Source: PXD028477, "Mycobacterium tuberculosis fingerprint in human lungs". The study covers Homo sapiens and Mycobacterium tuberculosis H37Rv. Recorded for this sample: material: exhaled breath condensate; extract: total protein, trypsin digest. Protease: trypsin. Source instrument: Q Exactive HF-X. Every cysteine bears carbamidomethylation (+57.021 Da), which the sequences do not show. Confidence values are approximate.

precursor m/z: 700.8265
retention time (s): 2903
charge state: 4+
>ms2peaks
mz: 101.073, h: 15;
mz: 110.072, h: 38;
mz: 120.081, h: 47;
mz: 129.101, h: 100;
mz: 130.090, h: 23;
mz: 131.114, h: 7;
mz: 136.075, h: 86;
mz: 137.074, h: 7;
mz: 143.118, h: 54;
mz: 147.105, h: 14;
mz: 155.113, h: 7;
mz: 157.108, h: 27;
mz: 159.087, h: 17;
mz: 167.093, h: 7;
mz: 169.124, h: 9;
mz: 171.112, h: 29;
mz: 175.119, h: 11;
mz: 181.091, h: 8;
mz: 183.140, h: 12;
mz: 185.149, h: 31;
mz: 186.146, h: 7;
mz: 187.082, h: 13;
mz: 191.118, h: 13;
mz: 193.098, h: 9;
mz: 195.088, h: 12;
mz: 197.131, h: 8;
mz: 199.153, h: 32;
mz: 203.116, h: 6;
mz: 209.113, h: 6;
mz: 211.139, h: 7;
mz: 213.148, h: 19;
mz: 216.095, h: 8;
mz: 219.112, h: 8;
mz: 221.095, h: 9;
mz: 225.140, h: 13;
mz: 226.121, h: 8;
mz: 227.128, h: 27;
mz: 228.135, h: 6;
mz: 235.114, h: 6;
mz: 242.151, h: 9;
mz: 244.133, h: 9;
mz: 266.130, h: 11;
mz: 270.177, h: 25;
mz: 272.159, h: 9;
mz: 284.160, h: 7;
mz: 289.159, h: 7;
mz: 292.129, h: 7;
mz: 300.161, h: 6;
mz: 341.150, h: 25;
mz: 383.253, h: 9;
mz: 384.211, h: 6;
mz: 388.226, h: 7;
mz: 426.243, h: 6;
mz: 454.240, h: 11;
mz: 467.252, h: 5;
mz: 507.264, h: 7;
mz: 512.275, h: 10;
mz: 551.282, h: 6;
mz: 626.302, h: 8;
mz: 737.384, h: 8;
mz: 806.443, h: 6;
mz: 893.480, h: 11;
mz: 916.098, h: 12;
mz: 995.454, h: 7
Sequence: YGYQWLSEEHQDAYHSANLVFSR - 45%
Measured neutral mass: 2799.277 Da
Matched peaks: 110.072 = H immonium, 120.081 = F immonium, 136.075 = Y immonium, 157.108 = y(1)-H2O, 175.119 = y(1), 193.098 = a(2), 221.095 = b(2), 507.264 = y(9)-NH3++, 806.443 = y(7), 893.480 = y(8), 995.454 = y(17)++